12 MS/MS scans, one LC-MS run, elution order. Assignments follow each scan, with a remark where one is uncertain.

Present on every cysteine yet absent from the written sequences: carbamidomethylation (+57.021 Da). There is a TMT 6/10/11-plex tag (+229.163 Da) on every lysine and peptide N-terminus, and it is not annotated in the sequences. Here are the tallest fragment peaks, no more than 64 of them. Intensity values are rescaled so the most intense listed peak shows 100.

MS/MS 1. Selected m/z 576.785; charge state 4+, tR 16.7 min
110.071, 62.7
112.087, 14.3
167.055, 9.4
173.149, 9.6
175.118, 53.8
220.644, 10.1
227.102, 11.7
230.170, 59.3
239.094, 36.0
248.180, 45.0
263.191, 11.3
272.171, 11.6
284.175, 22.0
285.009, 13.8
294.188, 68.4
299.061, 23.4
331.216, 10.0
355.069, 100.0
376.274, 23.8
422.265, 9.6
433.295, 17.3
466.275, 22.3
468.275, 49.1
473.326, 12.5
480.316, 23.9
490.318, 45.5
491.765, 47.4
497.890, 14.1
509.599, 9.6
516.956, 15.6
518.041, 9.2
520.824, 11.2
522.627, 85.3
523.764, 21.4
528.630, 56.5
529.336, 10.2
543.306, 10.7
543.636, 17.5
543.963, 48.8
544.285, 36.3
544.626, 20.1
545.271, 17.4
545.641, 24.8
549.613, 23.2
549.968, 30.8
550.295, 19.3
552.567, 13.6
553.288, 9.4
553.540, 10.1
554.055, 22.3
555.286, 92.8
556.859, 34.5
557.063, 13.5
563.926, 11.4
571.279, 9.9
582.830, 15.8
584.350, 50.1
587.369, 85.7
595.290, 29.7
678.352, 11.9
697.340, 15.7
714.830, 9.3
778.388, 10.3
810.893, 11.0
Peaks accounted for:
ion	m/z
y1 +K	376.274
y2 +G	433.295
y3 +G	490.318
y4 +P	587.369
y4^2	294.188
b1 +T	331.216
b2 +H	468.275
b3^2 +V	284.175
b11^3	497.890
b11-H3PO4^2	697.340
imm(H)	110.071
imm(R-NH3)	112.087
tag ion	230.170
Best hit: THVM[Oxidation]QDGRS[Phospho]PGPQPGGK at M+1
Estimated confidence: tentative, 55%
Close rivals: THVM[Oxidation]QDGRS[Phospho]PGPQ[Deamidated]PGGK (doubtful, 35%)
Precursor neutral mass: 2303.111 Da (M+1 peak)

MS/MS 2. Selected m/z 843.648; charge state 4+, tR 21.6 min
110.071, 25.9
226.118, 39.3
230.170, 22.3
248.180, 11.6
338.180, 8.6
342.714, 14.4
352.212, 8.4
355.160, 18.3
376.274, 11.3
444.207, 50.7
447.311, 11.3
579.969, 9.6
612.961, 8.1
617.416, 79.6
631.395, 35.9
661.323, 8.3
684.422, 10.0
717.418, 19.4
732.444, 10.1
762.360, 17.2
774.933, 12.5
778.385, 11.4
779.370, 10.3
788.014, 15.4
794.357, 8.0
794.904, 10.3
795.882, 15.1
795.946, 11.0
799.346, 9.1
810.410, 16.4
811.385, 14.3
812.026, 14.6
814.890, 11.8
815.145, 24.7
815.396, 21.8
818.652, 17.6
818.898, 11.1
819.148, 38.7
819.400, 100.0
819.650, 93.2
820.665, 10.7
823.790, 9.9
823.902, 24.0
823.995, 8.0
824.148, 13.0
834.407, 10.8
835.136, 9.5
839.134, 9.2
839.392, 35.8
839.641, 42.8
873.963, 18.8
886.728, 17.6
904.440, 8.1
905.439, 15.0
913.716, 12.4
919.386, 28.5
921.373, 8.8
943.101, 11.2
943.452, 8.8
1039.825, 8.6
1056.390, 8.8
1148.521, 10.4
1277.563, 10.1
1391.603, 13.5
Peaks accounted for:
ion	m/z
y1 +K	376.274
y2 +A	447.311
y4 +AV	617.416
y5 +N[Deamidated]	732.444
y8^2 +AKT	631.395
y10^2 +GD	717.418
b6	834.407
b7 +A	905.439
b9 +NE	1148.521
b10 +E	1277.563
b11 +N	1391.603
b13-H3PO4^2	799.346
prec-H3PO4^4	819.148
prec-NH3^4	839.392
imm(H)	110.071
tag ion	230.170
prec-H3PO4^4 M+1	819.400
prec-H3PO4^4 M+2	819.650
prec-NH3^4 M+1	839.641
Best hit: ETSESAANEENHS[Phospho]ENGDAKTN[Deamidated]AVAK
Estimated confidence: leaning, 65%
Precursor neutral mass: 3370.563 Da

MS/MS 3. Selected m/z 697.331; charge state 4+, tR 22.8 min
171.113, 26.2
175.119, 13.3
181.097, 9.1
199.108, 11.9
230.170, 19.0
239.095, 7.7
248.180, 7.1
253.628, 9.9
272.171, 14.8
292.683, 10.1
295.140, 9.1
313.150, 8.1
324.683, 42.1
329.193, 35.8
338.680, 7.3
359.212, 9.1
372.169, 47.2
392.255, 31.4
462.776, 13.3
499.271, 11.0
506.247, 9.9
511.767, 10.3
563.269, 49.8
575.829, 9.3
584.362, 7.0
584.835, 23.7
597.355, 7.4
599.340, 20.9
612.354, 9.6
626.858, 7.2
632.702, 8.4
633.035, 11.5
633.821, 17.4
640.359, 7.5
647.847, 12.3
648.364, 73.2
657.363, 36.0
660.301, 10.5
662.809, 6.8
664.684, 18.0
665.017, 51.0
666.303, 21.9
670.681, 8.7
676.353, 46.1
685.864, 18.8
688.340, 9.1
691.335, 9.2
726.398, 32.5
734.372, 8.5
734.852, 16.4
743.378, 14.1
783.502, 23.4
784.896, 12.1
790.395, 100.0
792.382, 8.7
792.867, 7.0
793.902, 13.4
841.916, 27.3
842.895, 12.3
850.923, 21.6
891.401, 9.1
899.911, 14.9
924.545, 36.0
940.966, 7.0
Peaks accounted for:
ion	m/z
y1 +R	175.119
y3 +PG	329.193
y5 +PK	783.502
y5^2	392.255
y9^2	633.821
y10^2 +N[Deamidated]	691.335
y11^2 +S	734.852
y13^2 +TD	842.895
y14^2 +N	899.911
y16^3 +PT	666.303
b1 +E	359.212
b2 +M[Oxidation]	506.247
b3 +G	563.269
b4 +I	676.353
b5 +N	790.395
y9-H3PO4^2	584.835
y11-H3PO4^2	685.864
y12-H3PO4^2	743.378
y13-H3PO4^2	793.902
y14-H3PO4^2	850.923
y14-NH3^2	891.401
b3-CH4SO	499.271
b4-CH4SO	612.354
b5-CH4SO	726.398
int. GI	171.113
int. PT-H2O	181.097
int. PT	199.108
int. NPT-H2O	295.140
int. NPT	313.150
tag ion	230.170
Best hit: EM[Oxidation]GINPTNTDSN[Deamidated]T[Phospho]QSSPKPGR
Estimated confidence: fairly confident, 90%
Modifications: oxidation on M2, deamidation on N12 and phosphorylation on T13; Calculated monoisotopic mass: 2785.2995 Da; Bonds covered: 13 of 20; Precursor neutral mass: 2785.295 Da

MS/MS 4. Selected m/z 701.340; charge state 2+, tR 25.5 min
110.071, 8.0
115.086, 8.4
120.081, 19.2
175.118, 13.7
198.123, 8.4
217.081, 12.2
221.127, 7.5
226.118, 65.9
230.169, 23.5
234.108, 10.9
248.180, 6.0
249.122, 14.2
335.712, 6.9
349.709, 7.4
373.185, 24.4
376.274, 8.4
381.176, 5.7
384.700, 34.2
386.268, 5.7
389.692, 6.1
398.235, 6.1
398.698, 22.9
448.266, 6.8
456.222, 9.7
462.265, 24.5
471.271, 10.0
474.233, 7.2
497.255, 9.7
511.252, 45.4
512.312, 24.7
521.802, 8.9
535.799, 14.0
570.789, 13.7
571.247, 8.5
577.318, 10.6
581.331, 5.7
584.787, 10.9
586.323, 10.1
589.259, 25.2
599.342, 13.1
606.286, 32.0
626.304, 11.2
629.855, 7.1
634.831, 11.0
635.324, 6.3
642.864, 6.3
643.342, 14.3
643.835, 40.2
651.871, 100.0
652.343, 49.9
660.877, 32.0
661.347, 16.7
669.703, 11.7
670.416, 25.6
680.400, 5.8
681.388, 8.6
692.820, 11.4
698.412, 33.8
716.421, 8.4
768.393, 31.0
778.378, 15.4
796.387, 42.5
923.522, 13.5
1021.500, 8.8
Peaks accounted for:
ion	m/z
y2 +TN	234.108
y3 +F	381.176
y5 +PQ	606.286
b1 +R	386.268
b5	796.387
b5^2	398.698
b7 +PQ	1021.500
b7^2	511.252
b8^2 +F	584.787
y2-NH3	217.081
y5-NH3	589.259
b3-H3PO4	512.312
b4-H3PO4	599.342
b5-H3PO4	698.412
b5-H2O	778.378
b5-H3PO4^2	349.709
b5-H2O^2	389.692
b6-H3PO4^2	398.235
b7-H3PO4	923.522
b7-H3PO4^2	462.265
b8-H3PO4^2	535.799
b9-H3PO4^2	586.323
b9-H2O^2	626.304
a5	768.393
prec-H3PO4^2	652.343
prec-NH3^2	692.820
int. PQ-CO	198.123
int. FT-CO	221.127
int. PQ	226.118
int. FT	249.122
int. PQF	373.185
int. PQFT	474.233
imm(F)	120.081
tag ion	230.169
Best hit: RGS[Phospho]SVPQFTN
Estimated confidence: fairly confident, 85%
Close rivals: RGSS[Phospho]VPQFTN (doubtful, 15%)
Modifications: phosphorylation on S3; Calculated monoisotopic mass: 1400.6652 Da; Bonds covered: 4 of 9; Precursor neutral mass: 1400.665 Da; Peptide ends: one end was not made by the enzyme

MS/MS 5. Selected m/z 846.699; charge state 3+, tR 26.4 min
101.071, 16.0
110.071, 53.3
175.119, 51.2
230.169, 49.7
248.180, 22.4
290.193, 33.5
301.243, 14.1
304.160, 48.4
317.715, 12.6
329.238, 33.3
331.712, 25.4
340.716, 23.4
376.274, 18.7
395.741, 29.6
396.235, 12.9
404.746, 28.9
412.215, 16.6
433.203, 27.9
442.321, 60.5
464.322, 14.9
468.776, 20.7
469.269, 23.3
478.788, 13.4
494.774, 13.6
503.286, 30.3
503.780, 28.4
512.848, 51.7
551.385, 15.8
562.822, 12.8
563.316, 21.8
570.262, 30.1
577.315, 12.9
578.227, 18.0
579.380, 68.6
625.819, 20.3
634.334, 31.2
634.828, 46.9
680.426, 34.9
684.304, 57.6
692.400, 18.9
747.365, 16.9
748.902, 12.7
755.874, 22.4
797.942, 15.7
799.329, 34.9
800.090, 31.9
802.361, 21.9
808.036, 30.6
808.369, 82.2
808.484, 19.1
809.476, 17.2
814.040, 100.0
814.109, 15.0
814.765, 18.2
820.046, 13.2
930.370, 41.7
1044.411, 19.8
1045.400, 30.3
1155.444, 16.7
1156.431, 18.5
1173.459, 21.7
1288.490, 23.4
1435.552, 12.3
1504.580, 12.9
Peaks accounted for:
ion	m/z
y1 +R	175.119
y2 +E	304.160
y3 +E	433.203
y4 +H	570.262
y5 +N	684.304
y6 +D	799.329
y7 +M	930.370
y8 +N[Deamidated]	1045.400
y9 +Q	1173.459
y10 +D	1288.490
y11 +F	1435.552
b1 +V	329.238
b2 +L	442.321
b3 +H	579.380
b3^2	290.193
b4 +T	680.426
b4^2	340.716
b5 +Q	808.484
b5^2	404.746
b6^2 +Q	468.776
y9-H2O	1155.444
y9-NH3	1156.431
y9-H2O^2	578.227
y12-H3PO4	1504.580
b4-H2O^2	331.712
b5-H2O^2	395.741
b5-NH3^2	396.235
b7-H3PO4^2	503.286
b9-H3PO4^2	634.334
b11-H3PO4^2	755.874
a1	301.243
a3	551.385
prec-H3PO4^3	814.040
imm(Q)	101.071
imm(H)	110.071
tag ion	230.169
Best hit: VLHTQQS[Phospho]FDQN[Deamidated]MDNHEER
Estimated confidence: fairly confident, 90%
Modifications: phosphorylation on S7 and deamidation on N11; Calculated monoisotopic mass: 2537.0845 Da; Bonds covered: 17 of 17; Precursor neutral mass: 2537.075 Da

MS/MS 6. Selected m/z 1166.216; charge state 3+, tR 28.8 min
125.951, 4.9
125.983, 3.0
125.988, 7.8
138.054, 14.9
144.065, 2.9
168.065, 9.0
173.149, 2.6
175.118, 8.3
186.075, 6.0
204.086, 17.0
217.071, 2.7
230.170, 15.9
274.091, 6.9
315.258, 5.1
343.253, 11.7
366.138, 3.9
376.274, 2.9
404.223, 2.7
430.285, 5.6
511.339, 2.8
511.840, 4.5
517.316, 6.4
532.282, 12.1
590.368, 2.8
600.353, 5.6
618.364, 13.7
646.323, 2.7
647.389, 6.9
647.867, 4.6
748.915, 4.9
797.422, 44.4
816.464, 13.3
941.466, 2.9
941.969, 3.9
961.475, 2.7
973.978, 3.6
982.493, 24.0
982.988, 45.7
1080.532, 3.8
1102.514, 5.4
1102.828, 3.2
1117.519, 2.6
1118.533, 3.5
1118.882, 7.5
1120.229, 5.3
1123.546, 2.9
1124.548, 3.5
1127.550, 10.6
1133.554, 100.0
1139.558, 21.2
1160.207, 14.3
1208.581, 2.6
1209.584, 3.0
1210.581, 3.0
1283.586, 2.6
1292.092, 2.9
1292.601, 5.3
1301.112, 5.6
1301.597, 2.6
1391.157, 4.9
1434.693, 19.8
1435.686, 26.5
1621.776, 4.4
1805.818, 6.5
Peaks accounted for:
ion	m/z
y1 +R	175.118
y3 +TQ	404.223
y4 +Q	532.282
y5 +N	646.323
y9	1080.532
y12 +PEQ	1434.693
b1 +L	343.253
b2 +S	430.285
b3 +S	517.316
b4 +T	618.364
b6 +PT	816.464
b10^2	647.867
b13^2 +PSN[Deamidated]	797.422
b15^2 +CQ	941.466
y8-H2O	961.475
y15-H3PO4	1805.818
y22-H3PO4^2	1292.092
y24-H3PO4^2	1391.157
b4-H2O	600.353
b16-H3PO4^2	982.988
b20-H3PO4^2	1210.581
a1	315.258
a4	590.368
prec-H3PO4^3	1133.554
prec-H2O^3	1160.207
tag ion	230.170
b15^2 M+1	941.969
y22-H3PO4^2 M+1	1292.601
y12 M+1	1435.686
Best hit: LSSTPTPPQRPSN[Deamidated]CQT[Phospho]PEQTAYVNQTQR
Estimated confidence: fairly confident, 90%
Modifications: deamidation on N13 and phosphorylation on T16; Calculated monoisotopic mass: 3495.6293 Da; Bonds covered: 14 of 27; Precursor neutral mass: 3495.626 Da

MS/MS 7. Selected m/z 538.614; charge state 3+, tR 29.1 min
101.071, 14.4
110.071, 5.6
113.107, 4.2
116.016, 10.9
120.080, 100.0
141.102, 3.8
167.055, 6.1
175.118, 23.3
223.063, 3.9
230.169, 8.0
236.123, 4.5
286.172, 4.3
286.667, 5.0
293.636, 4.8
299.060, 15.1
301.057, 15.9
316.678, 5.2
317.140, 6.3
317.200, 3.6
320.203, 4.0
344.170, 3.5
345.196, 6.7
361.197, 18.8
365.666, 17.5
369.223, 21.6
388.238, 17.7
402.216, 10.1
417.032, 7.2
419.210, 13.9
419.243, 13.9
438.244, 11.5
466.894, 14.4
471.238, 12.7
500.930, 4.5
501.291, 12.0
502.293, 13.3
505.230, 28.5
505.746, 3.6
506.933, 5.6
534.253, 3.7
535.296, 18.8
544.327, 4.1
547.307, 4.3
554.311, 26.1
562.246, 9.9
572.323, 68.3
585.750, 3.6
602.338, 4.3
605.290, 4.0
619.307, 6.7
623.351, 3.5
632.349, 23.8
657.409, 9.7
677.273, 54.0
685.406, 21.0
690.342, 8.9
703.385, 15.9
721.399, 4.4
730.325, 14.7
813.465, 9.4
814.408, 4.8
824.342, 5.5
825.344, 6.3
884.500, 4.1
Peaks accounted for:
ion	m/z
y1 +R	175.118
y2 +W	361.197
b1 +D	345.196
b2 +G	402.216
b3 +C	562.246
b4 +D	677.273
b5 +F	824.342
y2-NH3	344.170
a1	317.200
a3	534.253
imm(F)	120.080
tag ion	230.169
b5 M+1	825.344
Best hit: DGCDFAKWR at M+1
Estimated confidence: confident, 99%
Modifications: only the fixed ones; Calculated monoisotopic mass: 1611.8233 Da; Bonds covered: 7 of 8; Precursor neutral mass: 1612.820 Da (M+1 peak)

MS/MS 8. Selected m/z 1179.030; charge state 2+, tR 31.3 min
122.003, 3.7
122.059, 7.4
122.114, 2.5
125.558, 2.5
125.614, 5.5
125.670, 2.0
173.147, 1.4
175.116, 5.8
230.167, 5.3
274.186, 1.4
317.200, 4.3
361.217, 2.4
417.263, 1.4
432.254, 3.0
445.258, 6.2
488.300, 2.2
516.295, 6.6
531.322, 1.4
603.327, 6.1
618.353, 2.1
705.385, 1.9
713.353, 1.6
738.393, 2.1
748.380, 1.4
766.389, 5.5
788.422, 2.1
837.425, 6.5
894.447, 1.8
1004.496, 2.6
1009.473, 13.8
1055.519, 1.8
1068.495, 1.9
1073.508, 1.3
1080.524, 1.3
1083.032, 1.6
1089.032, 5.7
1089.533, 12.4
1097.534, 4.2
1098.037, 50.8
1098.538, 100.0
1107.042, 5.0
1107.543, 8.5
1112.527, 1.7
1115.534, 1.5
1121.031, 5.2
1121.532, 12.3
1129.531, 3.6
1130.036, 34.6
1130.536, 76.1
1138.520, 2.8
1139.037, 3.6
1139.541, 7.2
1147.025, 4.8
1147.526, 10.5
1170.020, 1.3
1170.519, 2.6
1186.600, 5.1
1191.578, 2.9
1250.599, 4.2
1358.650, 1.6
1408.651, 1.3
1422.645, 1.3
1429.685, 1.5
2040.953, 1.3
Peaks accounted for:
ion	m/z
y1 +R	175.116
y2 +V	274.186
y3 +S	361.217
y4 +A	432.254
y5 +V	531.322
y6 +S	618.353
y7 +S	705.385
y10 +SEM[Oxidation]	1068.495
b1 +S	317.200
b2 +Q	445.258
b3 +A	516.295
b4 +S	603.327
b5 +Y	766.389
b6 +A	837.425
b7 +G	894.447
b8 +D	1009.473
y8-CH4SO	788.422
y10-CH4SO	1004.496
y12-H3PO4	1250.599
y14-H3PO4	1422.645
b5-H2O	748.380
b10-H3PO4	1191.578
a2	417.263
a3	488.300
a5	738.393
prec-H3PO4^2	1130.036
prec-CH4SO^2	1147.025
prec-H2O^2	1170.020
prec-NH3^2	1170.519
tag ion	230.167
prec-H3PO4^2 M+1	1130.536
prec-CH4SO^2 M+1	1147.526
Best hit: SQASYAGDLS[Phospho]SEM[Oxidation]SSVASVR
Estimated confidence: confident, 98%
Modifications: phosphorylation on S10 and oxidation on M13; Calculated monoisotopic mass: 2356.0457 Da; Bonds covered: 16 of 19; Precursor neutral mass: 2356.045 Da; Peptide ends: one end was not made by the enzyme

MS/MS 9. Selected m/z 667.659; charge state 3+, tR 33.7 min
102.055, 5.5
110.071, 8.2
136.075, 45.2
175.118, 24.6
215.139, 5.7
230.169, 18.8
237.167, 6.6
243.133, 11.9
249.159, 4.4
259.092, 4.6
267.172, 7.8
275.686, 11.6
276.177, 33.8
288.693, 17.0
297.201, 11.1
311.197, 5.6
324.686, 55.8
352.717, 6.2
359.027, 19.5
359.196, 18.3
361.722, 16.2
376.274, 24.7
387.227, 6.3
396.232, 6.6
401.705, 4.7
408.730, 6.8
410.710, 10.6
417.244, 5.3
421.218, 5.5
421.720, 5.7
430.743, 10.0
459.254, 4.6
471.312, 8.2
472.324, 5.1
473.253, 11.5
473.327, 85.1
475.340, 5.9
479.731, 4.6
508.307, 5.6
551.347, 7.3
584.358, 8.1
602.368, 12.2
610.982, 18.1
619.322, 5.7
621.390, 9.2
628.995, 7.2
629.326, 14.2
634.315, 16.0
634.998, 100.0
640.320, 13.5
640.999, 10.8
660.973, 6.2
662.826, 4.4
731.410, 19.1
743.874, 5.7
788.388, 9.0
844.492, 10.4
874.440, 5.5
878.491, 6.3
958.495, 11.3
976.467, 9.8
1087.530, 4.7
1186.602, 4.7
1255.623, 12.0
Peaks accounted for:
ion	m/z
y1 +R	175.118
y3 +IE	417.244
y6 +NQE	788.388
y8 +GL	958.495
y9 +E	1087.530
y10 +V	1186.602
b2^2 +FR	267.172
b3^2 +N[Deamidated]	324.686
y11-H3PO4	1255.623
b4-H3PO4^2	359.196
b5-H3PO4^2	408.730
b6-H3PO4^2	473.253
b11-H3PO4^2	743.874
prec-H3PO4^3	634.998
imm(E)	102.055
tag ion	230.169
Best hit: FRN[Deamidated]S[Phospho]VEGLNQEIER
Estimated confidence: leaning, 70%
Precursor neutral mass: 1999.955 Da

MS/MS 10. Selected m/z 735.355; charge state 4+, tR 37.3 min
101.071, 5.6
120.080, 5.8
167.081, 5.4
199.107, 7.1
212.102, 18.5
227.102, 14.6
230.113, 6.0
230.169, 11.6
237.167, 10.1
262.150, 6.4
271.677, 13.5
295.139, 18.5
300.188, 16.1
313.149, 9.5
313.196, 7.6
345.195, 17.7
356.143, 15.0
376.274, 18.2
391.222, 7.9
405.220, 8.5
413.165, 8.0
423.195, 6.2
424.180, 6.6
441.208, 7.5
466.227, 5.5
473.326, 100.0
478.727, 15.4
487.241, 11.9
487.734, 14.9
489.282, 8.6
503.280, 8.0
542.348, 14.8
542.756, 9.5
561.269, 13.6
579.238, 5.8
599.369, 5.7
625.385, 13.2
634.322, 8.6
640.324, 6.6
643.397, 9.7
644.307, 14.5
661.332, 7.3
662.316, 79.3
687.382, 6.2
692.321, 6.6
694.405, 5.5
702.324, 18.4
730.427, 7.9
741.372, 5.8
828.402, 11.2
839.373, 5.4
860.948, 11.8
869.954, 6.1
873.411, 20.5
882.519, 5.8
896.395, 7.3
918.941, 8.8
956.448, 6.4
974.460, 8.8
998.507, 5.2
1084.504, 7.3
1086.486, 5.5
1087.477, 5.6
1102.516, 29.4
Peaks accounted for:
ion	m/z
y1 +K	376.274
y2 +P	473.326
y2^2	237.167
y3 +S[Phospho]	640.324
y4 +T	741.372
y5 +S	828.402
y7 +GL	998.507
y15^2	918.941
b1 +N[Deamidated]	345.195
b3 +SE	561.269
b4 +T	662.316
b6 +PN	873.411
b7 +T	974.460
b8 +Q	1102.516
y3-H3PO4	542.348
y3-H3PO4^2	271.677
y4-H3PO4	643.397
y5-H3PO4	730.427
y15-H3PO4^2	869.954
b4-H2O	644.307
b7-H2O	956.448
b8-H2O	1084.504
a4	634.322
int. TP	199.107
int. PN	212.102
int. PE	227.102
int. TQ	230.113
int. TPN-H2O	295.139
int. TPN	313.149
int. PEE	356.143
int. PEEG	413.165
int. PNTQ	441.208
imm(Q)	101.071
tag ion	230.169
Best hit: N[Deamidated]SETPNTQPEEGPSIEGLSTS[Phospho]PK
Estimated confidence: fairly confident, 90%
Modifications: deamidation on N1 and phosphorylation on S21; Calculated monoisotopic mass: 2937.3898 Da; Bonds covered: 12 of 22; Precursor neutral mass: 2937.391 Da

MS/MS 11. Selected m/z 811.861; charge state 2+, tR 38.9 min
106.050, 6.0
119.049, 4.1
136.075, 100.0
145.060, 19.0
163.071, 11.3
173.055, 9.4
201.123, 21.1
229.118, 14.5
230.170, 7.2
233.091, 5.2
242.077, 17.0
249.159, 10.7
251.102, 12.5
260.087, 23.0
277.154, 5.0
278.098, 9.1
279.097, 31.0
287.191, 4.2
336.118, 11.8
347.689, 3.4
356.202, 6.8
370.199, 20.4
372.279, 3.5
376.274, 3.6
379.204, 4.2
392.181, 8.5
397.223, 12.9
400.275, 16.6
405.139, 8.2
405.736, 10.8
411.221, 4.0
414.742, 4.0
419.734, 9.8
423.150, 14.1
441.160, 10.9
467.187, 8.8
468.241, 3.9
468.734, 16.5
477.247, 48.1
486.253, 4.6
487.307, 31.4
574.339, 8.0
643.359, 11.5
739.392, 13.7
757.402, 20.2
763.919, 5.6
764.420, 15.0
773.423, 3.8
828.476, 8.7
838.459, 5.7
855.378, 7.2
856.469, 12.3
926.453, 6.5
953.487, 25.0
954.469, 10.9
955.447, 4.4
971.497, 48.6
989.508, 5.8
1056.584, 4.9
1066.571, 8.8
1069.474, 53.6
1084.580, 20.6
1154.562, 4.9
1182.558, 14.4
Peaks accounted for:
ion	m/z
y1 +S	106.050
y2 +G	163.071
y3 +N[Deamidated]	278.098
y4 +Y	441.160
b1 +G	287.191
b2 +L	400.275
b3 +S	487.307
b4 +S	574.339
b6 +S[Phospho]N	855.378
b8 +VD	1069.474
b9 +L	1182.558
y2-H2O	145.060
y3-H2O	260.087
y4-H2O	423.150
b5-H3PO4	643.359
b6-H3PO4	757.402
b7-H3PO4	856.469
b8-H3PO4	971.497
b9-H3PO4	1084.580
a2	372.279
a9	1154.562
int. N[Deamidated]G	173.055
int. LS	201.123
int. DL	229.118
int. LY-CO	249.159
int. YN[Deamidated]-CO	251.102
int. LY	277.154
int. YN[Deamidated]	279.097
int. YN[Deamidated]G	336.118
int. DLY	392.181
imm(Y)	136.075
tag ion	230.170
Best hit: GLSSS[Phospho]NVDLYN[Deamidated]GS
Estimated confidence: fairly confident, 90%
Modifications: phosphorylation on S5 and deamidation on N11; Calculated monoisotopic mass: 1621.7076 Da; Bonds covered: 10 of 12; Precursor neutral mass: 1621.707 Da

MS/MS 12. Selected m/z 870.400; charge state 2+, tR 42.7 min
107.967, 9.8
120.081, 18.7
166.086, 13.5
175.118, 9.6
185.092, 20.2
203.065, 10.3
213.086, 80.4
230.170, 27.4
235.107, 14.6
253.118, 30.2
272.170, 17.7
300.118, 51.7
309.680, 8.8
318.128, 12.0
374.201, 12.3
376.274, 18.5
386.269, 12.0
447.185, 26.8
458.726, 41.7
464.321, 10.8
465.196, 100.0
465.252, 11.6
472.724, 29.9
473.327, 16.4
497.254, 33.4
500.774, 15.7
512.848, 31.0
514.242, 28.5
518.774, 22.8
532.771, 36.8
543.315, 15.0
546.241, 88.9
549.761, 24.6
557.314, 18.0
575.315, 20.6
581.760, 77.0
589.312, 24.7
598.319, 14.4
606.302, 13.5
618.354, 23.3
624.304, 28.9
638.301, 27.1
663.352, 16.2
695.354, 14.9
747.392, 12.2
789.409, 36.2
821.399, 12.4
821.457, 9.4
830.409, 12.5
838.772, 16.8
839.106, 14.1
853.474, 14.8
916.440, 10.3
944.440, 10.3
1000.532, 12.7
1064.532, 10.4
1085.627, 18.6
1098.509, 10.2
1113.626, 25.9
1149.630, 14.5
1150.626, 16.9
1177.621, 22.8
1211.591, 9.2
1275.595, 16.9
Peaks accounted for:
ion	m/z
y1 +F	166.086
y2 +S	253.118
y4 +PD	465.196
b1 +R	386.269
b5	944.440
b6^2 +M[Oxidation]	546.241
b7^2 +A	581.760
b8 +L	1275.595
b8^2	638.301
y2-H2O	235.107
y4-H2O	447.185
b3-H3PO4	618.354
b4-H3PO4	747.392
b6-H3PO4^2	497.254
b7-H3PO4	1064.532
b7-CH4SO	1098.509
b7-H3PO4^2	532.771
b8-H3PO4	1177.621
b8-CH4SO	1211.591
b8-H3PO4^2	589.312
b10-H3PO4^2	695.354
a5	916.440
int. PD-CO	185.092
int. DS	203.065
int. PD	213.086
int. PDS	300.118
imm(F)	120.081
tag ion	230.170
Best hit: RYS[Phospho]EVM[Oxidation]ALPDSF
Estimated confidence: confident, 99%
Modifications: phosphorylation on S3 and oxidation on M6; Calculated monoisotopic mass: 1738.7840 Da; Bonds covered: 7 of 11; Precursor neutral mass: 1738.785 Da; Peptide ends: one end was not made by the enzyme

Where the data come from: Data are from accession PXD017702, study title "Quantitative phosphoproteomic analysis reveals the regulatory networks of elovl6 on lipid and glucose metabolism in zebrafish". Sample species: Danio rerio. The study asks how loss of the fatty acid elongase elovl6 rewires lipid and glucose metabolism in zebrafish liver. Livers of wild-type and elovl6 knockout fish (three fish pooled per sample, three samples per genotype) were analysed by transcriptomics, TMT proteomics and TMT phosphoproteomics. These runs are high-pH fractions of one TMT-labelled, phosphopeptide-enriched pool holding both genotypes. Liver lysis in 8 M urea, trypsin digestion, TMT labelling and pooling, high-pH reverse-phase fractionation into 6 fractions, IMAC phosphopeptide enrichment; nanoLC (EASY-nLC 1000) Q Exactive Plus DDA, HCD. Recorded for this sample: material: liver; extract: IMAC phosphopeptide enrichment; tmt mix: wild type and elovl6 knockout livers. Proteins were cut into peptides with trypsin. Which instrument and fragmentation? Q Exactive Plus and HCD.